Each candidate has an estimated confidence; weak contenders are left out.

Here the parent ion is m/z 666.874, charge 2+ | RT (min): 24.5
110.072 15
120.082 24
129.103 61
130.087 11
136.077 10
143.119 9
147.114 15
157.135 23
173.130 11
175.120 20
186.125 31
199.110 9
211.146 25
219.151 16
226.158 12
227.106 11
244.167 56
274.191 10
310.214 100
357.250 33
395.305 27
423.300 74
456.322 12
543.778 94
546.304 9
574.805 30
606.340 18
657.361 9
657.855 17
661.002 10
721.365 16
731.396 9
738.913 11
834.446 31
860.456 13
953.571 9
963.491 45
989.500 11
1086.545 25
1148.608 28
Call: AIGKELDGLNFR [secure, 99%]
Modified residues: none
Monoisotopic mass: 1331.7197 Da
Share of listed intensity explained: 26%
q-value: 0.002
Organism: Acididesulfobacillus acetoxydans
Precursor neutral mass: 1331.733 Da
Annotation: imm F = 120.082; a2 = 157.135; y1 = 175.120; y9^2+ = 546.304; y10^2+ = 574.805; y5 = 606.340; prec-H2O^2+ = 657.855; y6 = 721.365; y7 = 834.446; y8 = 963.491; y10 = 1148.608

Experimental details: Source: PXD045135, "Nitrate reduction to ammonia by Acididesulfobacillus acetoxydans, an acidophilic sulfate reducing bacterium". Sample origin: Acididesulfobacillus acetoxydans. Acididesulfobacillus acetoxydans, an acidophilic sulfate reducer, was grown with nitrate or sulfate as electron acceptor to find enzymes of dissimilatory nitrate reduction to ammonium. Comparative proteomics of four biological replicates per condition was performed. Conditions of this sample: strain: DSM 29876; material: cells; medium: anoxic basal medium with glycerol and yeast extract; time: mid-exponential phase; treatment: sulfate as electron acceptor (20 mM sulfate). The enzyme used for digestion was trypsin. Fragmentation was carried out by HCD, with Orbitrap Exploris 480 as the instrument.